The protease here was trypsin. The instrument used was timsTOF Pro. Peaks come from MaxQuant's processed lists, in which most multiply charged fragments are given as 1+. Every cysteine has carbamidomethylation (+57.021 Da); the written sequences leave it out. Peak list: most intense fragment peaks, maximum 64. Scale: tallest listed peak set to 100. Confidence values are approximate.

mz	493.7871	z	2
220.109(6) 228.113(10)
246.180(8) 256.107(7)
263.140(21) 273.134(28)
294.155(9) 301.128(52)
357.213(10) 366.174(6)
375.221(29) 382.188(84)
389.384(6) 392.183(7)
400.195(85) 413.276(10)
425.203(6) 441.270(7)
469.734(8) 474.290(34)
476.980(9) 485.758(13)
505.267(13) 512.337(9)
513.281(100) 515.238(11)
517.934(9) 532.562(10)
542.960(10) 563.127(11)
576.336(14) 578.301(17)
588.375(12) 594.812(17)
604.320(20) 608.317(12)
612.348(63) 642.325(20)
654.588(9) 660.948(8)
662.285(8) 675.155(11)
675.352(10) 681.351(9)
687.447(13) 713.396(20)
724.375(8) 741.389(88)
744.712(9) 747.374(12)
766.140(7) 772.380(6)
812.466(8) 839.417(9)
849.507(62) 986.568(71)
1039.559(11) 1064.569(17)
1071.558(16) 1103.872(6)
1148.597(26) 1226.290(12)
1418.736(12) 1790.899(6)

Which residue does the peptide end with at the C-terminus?
K = lysine.

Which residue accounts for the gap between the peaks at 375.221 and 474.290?
The residue mass of valine (V) is 99.068, which matches the gap of 99.069.

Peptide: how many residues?
8 residues in total.

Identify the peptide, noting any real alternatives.
* HYVLVEVK - 99%

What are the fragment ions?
{"513.281": "b4", "741.389": "b6", "400.195": "b3", "382.188": "b3-H2O", "986.568": "prec", "612.348": "b5", "849.507": "y7", "301.128": "b2", "474.290": "y4", "375.221": "y3", "273.134": "a2", "263.140": "internal YV", "713.396": "a6", "357.213": "y3-H2O", "246.180": "y2", "441.270": "internal VLVE"}

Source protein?
Unconventional myosin-IXb (Myo9b, Q9QY06), residues 62 to 69.

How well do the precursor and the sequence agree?
Theory gives m/z 493.7871; the error is then 0.0 ppm.

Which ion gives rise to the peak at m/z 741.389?
The peak at m/z 741.389 is assigned to b6, which represents the first 6 residues (HYVLVE), charge 1+.

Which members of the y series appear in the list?
y2, y3, y4 and y7.